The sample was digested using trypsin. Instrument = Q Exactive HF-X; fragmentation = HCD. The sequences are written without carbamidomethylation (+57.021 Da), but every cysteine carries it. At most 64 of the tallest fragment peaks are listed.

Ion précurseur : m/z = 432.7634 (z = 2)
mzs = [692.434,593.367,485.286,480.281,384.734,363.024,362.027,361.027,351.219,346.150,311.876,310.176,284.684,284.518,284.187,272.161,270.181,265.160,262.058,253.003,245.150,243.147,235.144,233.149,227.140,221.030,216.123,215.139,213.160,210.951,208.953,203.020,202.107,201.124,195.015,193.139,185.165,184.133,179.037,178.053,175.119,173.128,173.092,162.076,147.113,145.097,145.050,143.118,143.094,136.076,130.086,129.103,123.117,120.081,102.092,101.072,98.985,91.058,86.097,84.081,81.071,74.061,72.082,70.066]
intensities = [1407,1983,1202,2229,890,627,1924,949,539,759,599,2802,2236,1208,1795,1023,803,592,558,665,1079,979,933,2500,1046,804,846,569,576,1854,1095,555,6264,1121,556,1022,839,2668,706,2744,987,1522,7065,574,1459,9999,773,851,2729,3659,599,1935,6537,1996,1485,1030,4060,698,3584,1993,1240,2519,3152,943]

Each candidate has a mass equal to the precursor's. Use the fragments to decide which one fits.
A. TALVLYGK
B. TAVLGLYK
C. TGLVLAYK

B, peptide TAVLGLYK. Looking at matched b and y ions, we get 4 for A, 7 for B and 4 for C.

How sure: almost certain
Peak assignments: 145.097 a2 | 173.092 b2 | 136.076 imm(Y) | 86.097 imm(L/I) | 72.082 imm(V) | 310.176 y2 | 74.061 a1 | 480.281 y4 | 84.081 imm(K-NH3) | 593.367 y5 | 129.103 y1-H2O | 147.113 y1 | 692.434 y6 | 272.161 b3 | 270.181 internal VLG | 130.086 y1-NH3